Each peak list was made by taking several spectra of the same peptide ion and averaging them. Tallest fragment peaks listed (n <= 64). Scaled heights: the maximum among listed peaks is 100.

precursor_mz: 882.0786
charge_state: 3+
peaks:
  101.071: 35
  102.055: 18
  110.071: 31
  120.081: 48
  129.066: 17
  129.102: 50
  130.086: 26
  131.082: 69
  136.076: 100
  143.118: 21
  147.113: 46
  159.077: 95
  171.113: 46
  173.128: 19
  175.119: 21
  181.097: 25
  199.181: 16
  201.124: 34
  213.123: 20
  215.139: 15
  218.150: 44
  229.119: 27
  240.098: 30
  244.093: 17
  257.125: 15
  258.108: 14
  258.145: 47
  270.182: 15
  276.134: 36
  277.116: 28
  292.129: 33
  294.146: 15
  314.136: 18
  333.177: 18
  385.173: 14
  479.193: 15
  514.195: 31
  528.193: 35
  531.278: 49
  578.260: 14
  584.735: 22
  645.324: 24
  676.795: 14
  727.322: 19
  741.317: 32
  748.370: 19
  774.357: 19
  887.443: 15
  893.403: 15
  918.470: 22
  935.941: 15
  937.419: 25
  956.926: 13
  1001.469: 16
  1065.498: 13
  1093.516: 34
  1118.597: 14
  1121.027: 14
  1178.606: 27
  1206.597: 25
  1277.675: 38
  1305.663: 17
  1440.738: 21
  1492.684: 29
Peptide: SAVEQQMNELLAEYLLENPTDAK + a potassium ion in place of a proton (+37.956 Da) (site open) (prob. 0.99)
Protein's organism: Escherichia coli
Labelled peaks: 147.113 y1+ | 218.150 y2+ | 333.177 y3+ | 531.278 y5+ | 645.324 y6+ | 887.443 y8+ | 935.941 y16++ | 1001.469 y17++ | 1065.498 y18++ | 159.077 b2+ | 258.145 b3+ | 129.102 y1-H2O+ | 130.086 y1-NH3+ | 201.124 y2-NH3+ | 131.082 a2+ | 314.136 int. PTD | 385.173 int. PTDA | 101.071 imm Q | 102.055 imm E | 136.076 imm Y

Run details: Sample: Escherichia coli. Fragmentation technique: HCD.